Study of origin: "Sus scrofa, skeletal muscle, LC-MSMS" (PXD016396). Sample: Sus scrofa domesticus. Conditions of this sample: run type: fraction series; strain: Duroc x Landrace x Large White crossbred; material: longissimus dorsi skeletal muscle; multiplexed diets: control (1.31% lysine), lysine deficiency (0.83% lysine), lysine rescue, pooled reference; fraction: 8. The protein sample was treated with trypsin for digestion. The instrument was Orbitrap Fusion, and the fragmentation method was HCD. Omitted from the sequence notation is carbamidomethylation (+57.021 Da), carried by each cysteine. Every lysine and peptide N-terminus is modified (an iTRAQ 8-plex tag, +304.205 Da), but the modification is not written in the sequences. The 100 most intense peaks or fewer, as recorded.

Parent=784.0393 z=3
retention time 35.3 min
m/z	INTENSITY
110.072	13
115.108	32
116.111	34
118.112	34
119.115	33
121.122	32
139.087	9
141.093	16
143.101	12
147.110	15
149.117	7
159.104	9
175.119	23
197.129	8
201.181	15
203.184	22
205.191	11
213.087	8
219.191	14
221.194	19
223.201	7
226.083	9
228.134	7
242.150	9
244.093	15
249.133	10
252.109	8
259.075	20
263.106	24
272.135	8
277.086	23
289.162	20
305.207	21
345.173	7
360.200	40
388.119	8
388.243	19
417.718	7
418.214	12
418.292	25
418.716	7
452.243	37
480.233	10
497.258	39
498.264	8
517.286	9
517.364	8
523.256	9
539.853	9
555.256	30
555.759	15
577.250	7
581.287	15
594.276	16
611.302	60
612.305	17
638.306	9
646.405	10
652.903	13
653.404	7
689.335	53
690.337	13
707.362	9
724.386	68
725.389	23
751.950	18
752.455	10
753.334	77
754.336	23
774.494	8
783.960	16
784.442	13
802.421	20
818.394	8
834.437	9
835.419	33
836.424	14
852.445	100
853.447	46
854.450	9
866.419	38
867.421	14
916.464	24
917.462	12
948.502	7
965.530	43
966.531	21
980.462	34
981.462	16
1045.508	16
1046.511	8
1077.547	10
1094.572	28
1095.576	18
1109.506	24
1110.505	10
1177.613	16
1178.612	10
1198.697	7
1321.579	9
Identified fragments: y7 = 852.445 | b4 = 753.334 | y6 = 724.386 | y5 = 611.302 | y7 M+1 = 853.447 | y8 = 965.530 | y3 = 360.200 | y4 = 497.258 | b5 = 866.419 | b1 = 452.243 | reporter = 118.112 | reporter = 116.111 | b6 = 980.462 | y7-17 = 835.419 | reporter = 119.115 | reporter = 121.122 | reporter = 115.108 | y9 = 1094.572 | b6-64 = 916.464 | b7 = 1109.506 | y6 M+1 = 725.389 | y1 = 175.119 | int. EM[+15.9949] = 277.086 | b4 M+1 = 754.336 | y8 M+1 = 966.531 | b5-64 = 802.421 | y2 = 289.162 | int. EM[+15.9949]-18 = 259.075 | y9 M+1 = 1095.576 | y5 M+1 = 612.305 | y10-64 = 1177.613 | b6 M+1 = 981.462 | y5-17 = 594.276 | b7-64 = 1045.508 | b2 = 581.287 | int. NE = 244.093 | b5 M+1 = 867.421 | y7-17 M+1 = 836.424 | immonium H = 110.072 | b6-64 M+1 = 917.462 | y7-17^2 = 418.214 | y9-17 = 1077.547 | y4^2 = 249.133 | y10-64 M+1 = 1178.612 | y4-17 = 480.233 | b7 M+1 = 1110.505 | y6-17 = 707.362 | int. NE-18 = 226.083 | y7 M+2 = 854.450 | b3 = 638.306 | int. IQ = 242.150 | b7-64 M+1 = 1046.511 | y4 M+1 = 498.264 | int. NH = 252.109 | y2-17 = 272.135 | int. LN = 228.134 | y7-17^2 M+1 = 418.716 | y8-17 = 948.502
Putative IDs:
1. M[+15.9949]EGDLNEM[+15.9949]EIQLNHANR (99%)
PTMs: oxidation on M1 and oxidation on M8; Elemental formula: C88[13C]7H156N29[15N]O35S2; Calculated monoisotopic mass: 2349.0996 Da; Observed mass: 2349.096 Da; Residues whose order the peaks leave open: none